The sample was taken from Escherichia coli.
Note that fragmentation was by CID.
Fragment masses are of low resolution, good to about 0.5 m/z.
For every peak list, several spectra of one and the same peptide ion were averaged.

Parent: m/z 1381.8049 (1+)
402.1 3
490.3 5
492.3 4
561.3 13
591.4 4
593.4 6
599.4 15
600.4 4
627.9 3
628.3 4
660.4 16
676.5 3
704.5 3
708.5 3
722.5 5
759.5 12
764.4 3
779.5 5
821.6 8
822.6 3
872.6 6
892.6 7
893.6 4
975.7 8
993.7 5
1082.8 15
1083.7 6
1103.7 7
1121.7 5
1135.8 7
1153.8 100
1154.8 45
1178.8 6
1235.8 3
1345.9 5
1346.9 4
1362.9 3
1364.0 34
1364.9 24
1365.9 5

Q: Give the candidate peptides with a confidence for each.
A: LDAPLIVVATQGGK
Probability correct: 99%
Alternative assignments: none

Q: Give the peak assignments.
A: y6 at 561.3, y7 at 660.4, b7-H2O at 704.5, y8 at 759.5, b8 at 821.6, b8 13C at 822.6, y9 at 872.6, b10-H2O at 975.7, b10 at 993.7, y11 at 1082.8, y11 13C at 1083.7, b11-H2O at 1103.7, y12 at 1153.8, y12 13C at 1154.8, b13 at 1235.8, precursor-H2O at 1364.0

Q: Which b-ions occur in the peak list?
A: b8, b10 and b13.